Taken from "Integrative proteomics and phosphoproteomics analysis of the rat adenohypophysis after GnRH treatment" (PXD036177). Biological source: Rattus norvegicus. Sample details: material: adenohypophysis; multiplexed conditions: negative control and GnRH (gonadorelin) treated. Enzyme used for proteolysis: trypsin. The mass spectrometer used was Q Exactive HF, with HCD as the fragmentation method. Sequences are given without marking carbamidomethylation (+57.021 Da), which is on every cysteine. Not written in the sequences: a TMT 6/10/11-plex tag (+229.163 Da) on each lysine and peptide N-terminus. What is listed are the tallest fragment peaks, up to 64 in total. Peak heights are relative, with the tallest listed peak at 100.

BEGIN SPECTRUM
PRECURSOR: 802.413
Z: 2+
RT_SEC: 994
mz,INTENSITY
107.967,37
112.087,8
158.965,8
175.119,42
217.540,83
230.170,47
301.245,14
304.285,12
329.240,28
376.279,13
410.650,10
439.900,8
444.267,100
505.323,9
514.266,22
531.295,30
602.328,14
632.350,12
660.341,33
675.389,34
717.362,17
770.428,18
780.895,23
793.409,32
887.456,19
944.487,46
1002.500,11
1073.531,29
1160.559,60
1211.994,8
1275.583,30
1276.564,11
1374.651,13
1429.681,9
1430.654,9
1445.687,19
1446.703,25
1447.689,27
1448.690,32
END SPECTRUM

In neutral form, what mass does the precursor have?
Taking the proton mass 1.00728 off the m/z and then multiplying by 2 gives 1602.811 Da.

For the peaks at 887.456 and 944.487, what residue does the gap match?
Between the peaks lies a gap of 57.031, matching glycine (G), for which the residue mass is 57.021.

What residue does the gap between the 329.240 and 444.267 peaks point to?
The gap comes to 115.027. The residue that fits is aspartate (D), residue mass 115.027.

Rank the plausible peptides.
VDSEGPSTAPSATR (99%)

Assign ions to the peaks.
175.119 (y1) | 602.328 (y6) | 887.456 (y9) | 944.487 (y10) | 1160.559 (y12) | 1275.583 (y13) | 329.240 (b1) | 444.267 (b2) | 531.295 (b3) | 660.341 (b4) | 717.362 (b5) | 1002.500 (b8) | 1073.531 (b9) | 514.266 (y5-NH3) | 301.245 (a1) | 632.350 (a4) | 793.409 (precursor-H2O++) | 112.087 (imm. R-NH3) | 230.170 (whole tag)

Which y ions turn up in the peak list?
y1, y6, y9, y10, y12 and y13.

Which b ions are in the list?
b1, b2, b3, b4, b5, b8 and b9.